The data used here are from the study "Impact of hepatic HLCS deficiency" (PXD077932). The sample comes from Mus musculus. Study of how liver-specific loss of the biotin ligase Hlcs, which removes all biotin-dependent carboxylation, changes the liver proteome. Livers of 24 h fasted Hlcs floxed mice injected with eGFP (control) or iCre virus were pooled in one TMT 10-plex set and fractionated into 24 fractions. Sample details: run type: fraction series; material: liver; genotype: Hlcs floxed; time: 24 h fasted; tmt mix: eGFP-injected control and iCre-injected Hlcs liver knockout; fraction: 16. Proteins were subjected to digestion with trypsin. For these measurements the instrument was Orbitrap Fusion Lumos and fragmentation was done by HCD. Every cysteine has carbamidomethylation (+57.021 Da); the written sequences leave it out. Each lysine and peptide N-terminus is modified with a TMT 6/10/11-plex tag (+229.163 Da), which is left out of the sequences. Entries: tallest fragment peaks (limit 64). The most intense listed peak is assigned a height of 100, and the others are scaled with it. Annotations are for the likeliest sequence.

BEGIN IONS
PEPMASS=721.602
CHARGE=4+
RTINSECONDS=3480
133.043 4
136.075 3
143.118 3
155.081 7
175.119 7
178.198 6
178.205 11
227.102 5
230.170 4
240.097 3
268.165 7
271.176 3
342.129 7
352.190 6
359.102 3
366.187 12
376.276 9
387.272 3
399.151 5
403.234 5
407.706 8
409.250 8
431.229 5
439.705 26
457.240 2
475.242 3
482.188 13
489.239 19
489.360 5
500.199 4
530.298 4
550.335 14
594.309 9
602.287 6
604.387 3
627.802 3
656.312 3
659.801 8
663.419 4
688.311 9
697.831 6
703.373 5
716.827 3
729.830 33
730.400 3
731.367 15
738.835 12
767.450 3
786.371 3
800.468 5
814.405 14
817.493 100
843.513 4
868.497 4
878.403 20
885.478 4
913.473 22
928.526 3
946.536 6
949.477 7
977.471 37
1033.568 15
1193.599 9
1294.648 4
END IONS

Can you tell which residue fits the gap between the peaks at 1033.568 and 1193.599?
A difference of 160.031 is observed; it matches cysteine (C) with carbamidomethylation, residue mass 160.031.

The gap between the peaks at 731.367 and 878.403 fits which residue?
Between the peaks lies a gap of 147.036, matching methionine (M) with oxidation, for which the residue mass is 147.035.

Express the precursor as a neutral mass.
Multiplying (m/z − 1.00728) by 4 gives a neutral mass of 2882.379 Da.

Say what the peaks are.
y1+ +R	175.119
y3+ +VL	387.272
y4+ +Y	550.335
y5+ +I	663.419
y7+ +PG	817.493
y7++	409.250
y8+ +E	946.536
y9+ +S	1033.568
y10+ +C	1193.599
y11+ +T	1294.648
b3+ +YNS	594.309
b4+ +H	731.367
b4++	366.187
b5+ +M[+15.9949]	878.403
b5++	439.705
b6+ +V	977.471
b6++	489.239
b8++ +PE	602.287
b9++ +D	659.801
b10++ +G	688.311
b11++ +T	738.835
y2-NH3+	271.176
y7-NH3+	800.468
y8-H2O+	928.526
b5-CH4SO+	814.405
b6-CH4SO+	913.473
b11-H2O++	729.830
b12-H2O++	786.371
a4+	703.373
a6+	949.477
int. PG	155.081
int. PE	227.102
int. PGI	268.165
int. PED	342.129
int. PEDG	399.151
int. PGIY	431.229
int. PEDGT	500.199
int. PGIYV	530.298
imm(C(cam))	133.043
imm(Y)	136.075
whole tag	230.170

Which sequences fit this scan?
{"YNSHM[+15.9949]VPEDGTLTCSEPGIYVLR": "confident, 99%"}

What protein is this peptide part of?
SEC14-like protein 2 (Sec14l2, Q99J08), residues 342 to 364.

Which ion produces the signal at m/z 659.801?
That peak, m/z 659.801, is b9++: the first 9 residues (YNSHMVPED), charge 2+.

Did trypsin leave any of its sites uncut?
No site was missed.